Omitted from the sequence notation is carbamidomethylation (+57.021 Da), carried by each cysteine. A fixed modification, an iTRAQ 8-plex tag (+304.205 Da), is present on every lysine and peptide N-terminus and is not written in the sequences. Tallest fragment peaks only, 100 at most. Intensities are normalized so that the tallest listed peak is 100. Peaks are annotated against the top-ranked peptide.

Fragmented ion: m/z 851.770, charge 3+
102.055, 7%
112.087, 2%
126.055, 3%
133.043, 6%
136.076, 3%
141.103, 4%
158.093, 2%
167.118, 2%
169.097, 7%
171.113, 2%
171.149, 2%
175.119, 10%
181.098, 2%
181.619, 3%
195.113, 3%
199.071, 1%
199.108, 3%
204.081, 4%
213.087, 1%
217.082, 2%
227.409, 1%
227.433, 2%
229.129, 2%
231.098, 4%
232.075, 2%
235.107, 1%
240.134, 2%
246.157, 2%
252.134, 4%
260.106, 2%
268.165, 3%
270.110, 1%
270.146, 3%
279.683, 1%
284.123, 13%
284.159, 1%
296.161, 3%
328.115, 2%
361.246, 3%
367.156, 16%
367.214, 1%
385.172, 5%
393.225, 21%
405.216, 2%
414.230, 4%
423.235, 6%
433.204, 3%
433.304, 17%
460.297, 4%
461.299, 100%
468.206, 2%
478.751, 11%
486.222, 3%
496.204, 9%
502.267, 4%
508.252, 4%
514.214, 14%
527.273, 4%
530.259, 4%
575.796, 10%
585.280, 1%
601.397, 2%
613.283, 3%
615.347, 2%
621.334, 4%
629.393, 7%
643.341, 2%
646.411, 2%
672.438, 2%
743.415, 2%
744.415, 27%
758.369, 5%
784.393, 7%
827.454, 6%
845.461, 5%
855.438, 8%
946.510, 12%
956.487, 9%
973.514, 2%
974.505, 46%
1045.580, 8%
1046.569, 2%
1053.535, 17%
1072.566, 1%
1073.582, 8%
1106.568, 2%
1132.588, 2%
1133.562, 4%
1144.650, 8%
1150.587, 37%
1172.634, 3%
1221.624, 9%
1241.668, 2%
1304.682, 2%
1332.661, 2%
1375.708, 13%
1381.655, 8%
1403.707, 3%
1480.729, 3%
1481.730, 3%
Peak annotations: no assignments
Peptide call: no peptide assigned

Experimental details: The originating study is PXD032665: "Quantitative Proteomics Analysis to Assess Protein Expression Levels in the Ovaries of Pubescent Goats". The sample was taken from Capra hircus. Recorded for this sample: strain: Anhui white goat; material: ovary; itraq mix: prepubertal and pubertal ovaries. Peptides were generated by digestion with trypsin. Note that the instrument was Q Exactive HF.